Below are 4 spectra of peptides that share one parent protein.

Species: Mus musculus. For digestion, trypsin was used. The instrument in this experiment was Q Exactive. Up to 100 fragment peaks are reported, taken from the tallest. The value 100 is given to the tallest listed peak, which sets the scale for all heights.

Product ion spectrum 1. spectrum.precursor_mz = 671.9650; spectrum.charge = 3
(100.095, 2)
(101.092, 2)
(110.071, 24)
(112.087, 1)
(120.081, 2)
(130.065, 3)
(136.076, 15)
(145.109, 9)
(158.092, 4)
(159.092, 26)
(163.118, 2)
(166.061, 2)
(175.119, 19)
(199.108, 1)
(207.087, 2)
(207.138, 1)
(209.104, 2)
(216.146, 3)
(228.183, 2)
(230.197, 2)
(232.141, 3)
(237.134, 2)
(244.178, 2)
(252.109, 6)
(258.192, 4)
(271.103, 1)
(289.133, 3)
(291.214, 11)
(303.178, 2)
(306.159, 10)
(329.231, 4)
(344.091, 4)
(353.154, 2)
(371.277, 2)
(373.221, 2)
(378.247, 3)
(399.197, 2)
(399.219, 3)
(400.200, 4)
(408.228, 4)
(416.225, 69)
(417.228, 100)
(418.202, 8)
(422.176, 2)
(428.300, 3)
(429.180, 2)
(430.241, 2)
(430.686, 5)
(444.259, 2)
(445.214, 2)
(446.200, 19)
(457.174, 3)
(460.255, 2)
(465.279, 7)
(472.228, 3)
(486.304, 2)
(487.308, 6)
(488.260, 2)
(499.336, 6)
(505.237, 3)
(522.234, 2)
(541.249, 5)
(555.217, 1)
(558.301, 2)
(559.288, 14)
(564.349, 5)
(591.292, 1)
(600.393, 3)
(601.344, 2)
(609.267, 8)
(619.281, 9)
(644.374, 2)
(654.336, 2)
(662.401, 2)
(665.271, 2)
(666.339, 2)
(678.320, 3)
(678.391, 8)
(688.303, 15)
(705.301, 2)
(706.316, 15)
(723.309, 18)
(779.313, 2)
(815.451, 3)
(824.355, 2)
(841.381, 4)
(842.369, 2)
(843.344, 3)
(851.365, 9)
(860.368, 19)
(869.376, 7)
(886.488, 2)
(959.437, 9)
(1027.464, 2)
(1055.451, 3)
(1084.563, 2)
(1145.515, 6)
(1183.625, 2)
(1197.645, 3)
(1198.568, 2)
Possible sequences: {"(+144.10)-SADSNSYWVHNSSEMR": "99%"}
Interpreted peaks: imm. H = 110.071, imm. R-NH3 = 112.087, imm. Y = 136.076, intact tag = 145.109, y(1)-NH3+ = 158.092, imm. W = 159.092, y(1)+ = 175.119, b(1)+ = 232.141, y(2)-NH3+ = 289.133, b(2)+ = 303.178, y(2)+ = 306.159, y(6)-H2O++ = 353.154, b(3)+ = 418.202, y(7)-NH3++ = 422.176, y(7)++ = 430.686, b(4)+ = 505.237, y(4)+ = 522.234, y(5)+ = 609.267, b(5)+ = 619.281, a(6)+ = 678.320, b(6)-H2O+ = 688.303, y(6)-H2O+ = 705.301, b(6)+ = 706.316, y(6)+ = 723.309, a(7)+ = 841.381, y(7)-NH3+ = 843.344, b(7)-H2O+ = 851.365, y(7)+ = 860.368, b(7)+ = 869.376, y(8)+ = 959.437, a(8)+ = 1027.464, b(8)+ = 1055.451, y(9)+ = 1145.515

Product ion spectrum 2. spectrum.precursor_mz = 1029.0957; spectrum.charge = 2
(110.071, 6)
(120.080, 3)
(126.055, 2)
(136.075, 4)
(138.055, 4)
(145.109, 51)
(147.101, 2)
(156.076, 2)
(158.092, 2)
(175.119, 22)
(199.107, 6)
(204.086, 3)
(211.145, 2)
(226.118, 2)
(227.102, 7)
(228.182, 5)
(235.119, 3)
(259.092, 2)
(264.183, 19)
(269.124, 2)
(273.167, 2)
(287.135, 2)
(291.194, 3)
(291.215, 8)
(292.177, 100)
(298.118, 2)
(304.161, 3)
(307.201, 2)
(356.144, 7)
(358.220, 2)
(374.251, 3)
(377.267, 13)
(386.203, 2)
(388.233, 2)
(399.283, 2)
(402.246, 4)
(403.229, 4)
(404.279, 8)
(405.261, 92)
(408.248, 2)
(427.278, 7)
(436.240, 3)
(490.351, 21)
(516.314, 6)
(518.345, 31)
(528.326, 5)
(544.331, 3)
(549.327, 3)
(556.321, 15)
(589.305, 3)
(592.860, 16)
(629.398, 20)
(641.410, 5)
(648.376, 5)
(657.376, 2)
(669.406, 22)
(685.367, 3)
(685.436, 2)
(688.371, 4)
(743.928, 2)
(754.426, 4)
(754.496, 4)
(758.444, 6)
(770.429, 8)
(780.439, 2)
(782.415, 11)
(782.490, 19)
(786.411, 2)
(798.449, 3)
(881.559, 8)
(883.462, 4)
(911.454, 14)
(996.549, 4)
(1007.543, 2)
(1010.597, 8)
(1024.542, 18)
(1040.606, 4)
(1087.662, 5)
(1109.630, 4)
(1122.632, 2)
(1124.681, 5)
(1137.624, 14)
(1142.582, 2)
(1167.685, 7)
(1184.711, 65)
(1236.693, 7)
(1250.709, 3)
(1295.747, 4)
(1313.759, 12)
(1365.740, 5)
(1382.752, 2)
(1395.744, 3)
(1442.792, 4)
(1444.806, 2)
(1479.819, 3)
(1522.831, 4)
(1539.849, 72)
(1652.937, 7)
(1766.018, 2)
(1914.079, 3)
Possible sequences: {"(+144.10)-FLLPEEPGK(+144.10)ELIVER": "99%"}
Interpreted peaks: imm. F = 120.080, intact tag = 145.109, y(1)-NH3+ = 158.092, y(1)+ = 175.119, int PE-CO = 199.107, int LP = 211.145, int PE = 227.102, int EE = 259.092, a(1)+ = 264.183, y(2)-NH3+ = 287.135, b(1)+ = 292.177, y(2)+ = 304.161, int PEE = 356.144, int K(+144.10)E-CO = 374.251, a(2)+ = 377.267, y(3)-NH3+ = 386.203, int K(+144.10)E = 402.246, y(3)+ = 403.229, b(2)+ = 405.261, int PGK(+144.10) = 427.278, a(3)+ = 490.351, y(4)+ = 516.314, b(3)+ = 518.345, y(8)++ = 544.331, int EPGK(+144.10) = 556.321, y(9)++ = 592.860, y(5)+ = 629.398, y(10)-H2O++ = 648.376, y(10)++ = 657.376, int PGK(+144.10)EL = 669.406, y(6)+ = 758.444, y(12)++ = 770.429, int PEEPGK(+144.10) = 782.415, int PGK(+144.10)ELI = 782.490, y(8)+ = 1087.662, y(9)-NH3+ = 1167.685, y(9)+ = 1184.711, y(10)-H2O+ = 1295.747, y(10)+ = 1313.759, y(11)+ = 1442.792, y(12)-NH3+ = 1522.831, y(12)+ = 1539.849, y(13)+ = 1652.937, y(14)+ = 1766.018

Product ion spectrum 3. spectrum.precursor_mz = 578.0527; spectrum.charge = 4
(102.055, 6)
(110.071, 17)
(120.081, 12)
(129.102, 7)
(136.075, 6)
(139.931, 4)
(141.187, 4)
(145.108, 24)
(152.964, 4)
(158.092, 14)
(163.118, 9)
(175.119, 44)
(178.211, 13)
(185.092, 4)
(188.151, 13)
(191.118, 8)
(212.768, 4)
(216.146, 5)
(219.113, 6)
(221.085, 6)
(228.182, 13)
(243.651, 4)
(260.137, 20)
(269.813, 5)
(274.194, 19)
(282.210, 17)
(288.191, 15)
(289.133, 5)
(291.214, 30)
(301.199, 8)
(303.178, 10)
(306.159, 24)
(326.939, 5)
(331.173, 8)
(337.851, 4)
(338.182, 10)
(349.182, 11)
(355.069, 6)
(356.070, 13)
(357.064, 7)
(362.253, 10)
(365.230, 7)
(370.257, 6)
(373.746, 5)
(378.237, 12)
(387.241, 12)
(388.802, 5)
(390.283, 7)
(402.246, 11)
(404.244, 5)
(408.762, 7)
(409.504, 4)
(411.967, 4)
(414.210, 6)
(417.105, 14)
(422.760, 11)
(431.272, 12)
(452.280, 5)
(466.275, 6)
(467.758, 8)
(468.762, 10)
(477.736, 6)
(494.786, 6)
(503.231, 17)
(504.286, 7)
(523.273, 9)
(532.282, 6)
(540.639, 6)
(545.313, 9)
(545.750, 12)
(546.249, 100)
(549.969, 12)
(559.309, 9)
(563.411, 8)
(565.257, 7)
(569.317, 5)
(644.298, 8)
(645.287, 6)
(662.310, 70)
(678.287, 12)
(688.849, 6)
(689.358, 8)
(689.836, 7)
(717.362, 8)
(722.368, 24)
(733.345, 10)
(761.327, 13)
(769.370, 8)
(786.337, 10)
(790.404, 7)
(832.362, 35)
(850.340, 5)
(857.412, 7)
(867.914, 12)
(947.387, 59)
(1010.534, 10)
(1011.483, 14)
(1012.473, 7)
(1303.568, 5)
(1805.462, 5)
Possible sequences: {"(+144.10)-ASK(+144.10)PTASGEEEK(+144.10)PSESSR": "99%"}
Interpreted peaks: imm. E = 102.055, intact tag = 145.108, y(1)-NH3+ = 158.092, y(1)+ = 175.119, a(1)+ = 188.151, b(1)+ = 216.146, b(3)++ = 288.191, b(2)+ = 303.178, y(3)-H2O+ = 331.173, y(3)+ = 349.182, b(5)-H2O++ = 378.237, b(5)++ = 387.241, b(6)++ = 422.760, b(7)++ = 466.275, y(7)++ = 467.758, b(8)++ = 494.786, y(8)-H2O++ = 523.273, y(8)++ = 532.282, b(12)+++ = 549.969, b(9)++ = 559.309, y(5)+ = 565.257, y(6)-H2O+ = 644.298, y(6)-NH3+ = 645.287, y(6)+ = 662.310, y(11)++ = 689.836, y(12)++ = 733.345, y(15)++ = 867.914

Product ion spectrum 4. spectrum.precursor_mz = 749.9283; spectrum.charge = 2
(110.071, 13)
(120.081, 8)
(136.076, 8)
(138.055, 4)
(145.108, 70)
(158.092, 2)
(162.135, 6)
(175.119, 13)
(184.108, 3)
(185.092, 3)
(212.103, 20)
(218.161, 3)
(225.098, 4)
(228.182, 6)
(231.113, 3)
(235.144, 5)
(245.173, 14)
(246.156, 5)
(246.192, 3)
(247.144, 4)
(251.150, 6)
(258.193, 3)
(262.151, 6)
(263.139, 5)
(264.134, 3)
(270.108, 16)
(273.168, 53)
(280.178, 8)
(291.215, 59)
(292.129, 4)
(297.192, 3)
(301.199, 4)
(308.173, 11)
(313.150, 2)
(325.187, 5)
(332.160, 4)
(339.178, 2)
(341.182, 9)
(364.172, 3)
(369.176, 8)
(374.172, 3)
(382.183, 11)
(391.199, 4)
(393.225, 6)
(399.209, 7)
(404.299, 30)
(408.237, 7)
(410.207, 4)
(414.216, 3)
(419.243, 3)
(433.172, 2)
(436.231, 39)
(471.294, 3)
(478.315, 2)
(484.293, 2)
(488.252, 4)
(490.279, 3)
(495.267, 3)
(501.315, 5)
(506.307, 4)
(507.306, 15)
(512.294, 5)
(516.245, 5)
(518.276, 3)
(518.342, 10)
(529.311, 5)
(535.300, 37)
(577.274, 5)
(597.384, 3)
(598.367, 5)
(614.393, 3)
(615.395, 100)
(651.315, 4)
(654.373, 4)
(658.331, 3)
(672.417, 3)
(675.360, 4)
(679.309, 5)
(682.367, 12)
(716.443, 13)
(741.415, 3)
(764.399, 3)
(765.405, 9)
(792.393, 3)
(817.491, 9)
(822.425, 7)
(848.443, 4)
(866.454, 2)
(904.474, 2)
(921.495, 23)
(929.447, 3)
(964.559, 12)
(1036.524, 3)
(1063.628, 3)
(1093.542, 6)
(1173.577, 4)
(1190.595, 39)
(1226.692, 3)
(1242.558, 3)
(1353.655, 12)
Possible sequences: {"(+144.10)-QYVFTTPNIK(+144.10)": "99%"}
Interpreted peaks: imm. F = 120.081, imm. Y = 136.076, intact tag = 145.108, int PN-CO = 184.108, int PN = 212.103, int YV-CO = 235.144, a(1)+ = 245.173, int VF = 247.144, int YV = 263.139, b(1)+ = 273.168, y(1)+ = 291.215, int TPN = 313.150, int PNI = 325.187, y(2)+ = 404.299, a(2)+ = 408.237, int YVF = 410.207, b(2)+ = 436.231, y(3)-NH3+ = 501.315, a(3)+ = 507.306, b(3)-NH3+ = 518.276, y(3)+ = 518.342, b(3)+ = 535.300, y(4)-H2O+ = 597.384, y(4)-NH3+ = 598.367, y(4)+ = 615.395, a(4)+ = 654.373, b(4)+ = 682.367, y(5)+ = 716.443, parent-NH3++ = 741.415, b(5)-H2O+ = 765.405, y(6)+ = 817.491, b(6)-H2O+ = 866.454, y(7)+ = 964.559, y(8)+ = 1063.628, y(9)+ = 1226.692

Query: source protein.
Equatorin (Eqtn, Q9D9V2).

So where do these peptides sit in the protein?
QYVFTTPNIK (78-87), ASKPTASGEEEKPSESSR (109-126), SADSNSYWVHNSSEMR (248-263), FLLPEEPGKELIVER (300-314).

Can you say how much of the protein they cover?
59 of its 337 residues (18%).